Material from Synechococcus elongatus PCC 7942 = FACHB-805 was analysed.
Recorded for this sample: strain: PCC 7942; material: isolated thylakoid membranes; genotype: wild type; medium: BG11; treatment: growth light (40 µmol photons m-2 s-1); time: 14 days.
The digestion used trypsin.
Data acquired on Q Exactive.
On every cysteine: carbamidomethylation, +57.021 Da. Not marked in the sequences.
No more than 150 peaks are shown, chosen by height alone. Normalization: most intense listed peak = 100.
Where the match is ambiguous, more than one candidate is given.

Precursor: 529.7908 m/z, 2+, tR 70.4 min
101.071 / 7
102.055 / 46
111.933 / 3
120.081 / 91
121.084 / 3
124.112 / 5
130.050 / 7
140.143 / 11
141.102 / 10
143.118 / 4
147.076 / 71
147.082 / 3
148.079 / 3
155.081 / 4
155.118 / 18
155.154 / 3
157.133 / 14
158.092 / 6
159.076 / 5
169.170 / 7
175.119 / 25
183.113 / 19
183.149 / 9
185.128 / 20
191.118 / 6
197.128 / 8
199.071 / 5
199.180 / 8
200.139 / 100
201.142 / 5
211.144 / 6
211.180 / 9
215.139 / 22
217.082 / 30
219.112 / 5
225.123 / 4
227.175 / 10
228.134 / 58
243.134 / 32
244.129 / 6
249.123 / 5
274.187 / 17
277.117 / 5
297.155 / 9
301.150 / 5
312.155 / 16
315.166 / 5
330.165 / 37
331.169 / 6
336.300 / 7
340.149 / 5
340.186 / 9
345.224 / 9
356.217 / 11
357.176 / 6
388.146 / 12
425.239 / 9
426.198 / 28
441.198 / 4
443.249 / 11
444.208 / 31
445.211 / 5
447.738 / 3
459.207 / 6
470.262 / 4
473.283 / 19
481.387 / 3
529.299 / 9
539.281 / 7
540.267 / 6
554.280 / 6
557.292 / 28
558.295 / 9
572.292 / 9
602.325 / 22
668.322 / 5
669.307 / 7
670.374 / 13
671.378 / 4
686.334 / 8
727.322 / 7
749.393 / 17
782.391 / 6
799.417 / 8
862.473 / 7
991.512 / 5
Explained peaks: 102.055 is E immonium | 147.076 is y2 | 148.079 is y2 M+1 | 200.139 is a2 | 201.142 is a2 M+1 | 228.134 is b2 | 297.155 is b3-H2O | 312.155 is internal-ISE-H2O | 315.166 is b3 | 330.165 is internal-ISE | 331.169 is internal-ISE M+1 | 356.217 is internal-EII | 426.198 is b4-H2O | 443.249 is internal-ISEI | 444.208 is b4 | 445.211 is b4 M+1 | 529.299 is a5 | 539.281 is b5-H2O | 540.267 is b5-NH3 | 557.292 is b5 | 558.295 is b5 M+1 | 670.374 is b6 | 671.378 is b6 M+1 | 782.391 is b7-NH3 | 799.417 is b7
Proposed sequence: NISEIIELAG (very strong)
Precursor mass error: +1.4 ppm; Intensity explained: 45%; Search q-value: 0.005; Residues whose order the peaks leave open: N1-I2, A9-G10